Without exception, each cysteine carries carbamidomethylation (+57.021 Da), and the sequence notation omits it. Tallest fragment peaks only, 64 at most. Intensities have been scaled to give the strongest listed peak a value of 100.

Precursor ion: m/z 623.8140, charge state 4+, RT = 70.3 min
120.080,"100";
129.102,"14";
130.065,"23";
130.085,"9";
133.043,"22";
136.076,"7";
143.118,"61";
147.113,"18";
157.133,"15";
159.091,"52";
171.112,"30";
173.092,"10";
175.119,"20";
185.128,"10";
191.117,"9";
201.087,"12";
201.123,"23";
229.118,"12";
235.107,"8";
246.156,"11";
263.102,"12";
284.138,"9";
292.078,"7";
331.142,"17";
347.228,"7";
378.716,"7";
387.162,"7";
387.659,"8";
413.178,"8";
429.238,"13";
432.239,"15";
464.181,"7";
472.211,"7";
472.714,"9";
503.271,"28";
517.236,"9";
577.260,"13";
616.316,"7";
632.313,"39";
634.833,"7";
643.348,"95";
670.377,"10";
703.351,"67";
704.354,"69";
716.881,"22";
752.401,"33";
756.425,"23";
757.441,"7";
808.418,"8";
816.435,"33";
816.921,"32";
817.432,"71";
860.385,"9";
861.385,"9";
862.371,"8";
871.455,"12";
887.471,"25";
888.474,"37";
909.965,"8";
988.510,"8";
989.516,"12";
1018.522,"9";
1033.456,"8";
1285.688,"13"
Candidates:
1) FDLNSPWEAFPAYRQPPESLK	0.90
Molecular formula: C117H166N28O33
Calculated mass: 2491.2172 Da
Bonds covered: 10 of 20
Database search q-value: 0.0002
Protein match: NADH dehydrogenase [ubiquinone] iron-sulfur protein 3, mitochondrial (Ndufs3, Q9DCT2)
Location: 232-252
Protein's organism: Mus musculus
Neutral mass: 2491.227 Da
Assignments: 147.11: y1 | 347.23: y3 | 670.38: y6 | 1285.69: y11 | 643.35: y11^2 | 429.24: y11^3 | 716.88: y12^2 | 752.40: y13^2 | 816.92: y14^2 | 909.97: y15^2 | 263.10: b2 | 577.26: b5 | 860.39: b7 | 129.10: y1-18 | 130.09: y1-17 | 634.83: y11-17^2 | 235.11: a2 | 413.18: internal PWE | 616.32: internal PAYRQ | 120.08: imm F | 136.08: imm Y | 159.09: imm W | 861.39: b7 M+1
Likely also present: AVCMLSNTTAIAEAWAR, charge 3, m/z 622.31; its peaks: 171.11: b2 | 175.12: y1 | 246.16: y2 | 331.14: b3 | 503.27: y4 | 632.31: y5 | 703.35: y6 | 816.44: y7 | 887.47: y8

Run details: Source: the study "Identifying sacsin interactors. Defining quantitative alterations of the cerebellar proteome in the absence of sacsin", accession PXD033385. The study covers Homo sapiens and Mus musculus. Sample details: strain: C57BL/6; material: cerebellum; genotype: wild type; extract: whole tissue lysate (8 M urea); method: Orbitrap Exploris 480. Digestion enzyme: trypsin. Method used for fragmentation: HCD.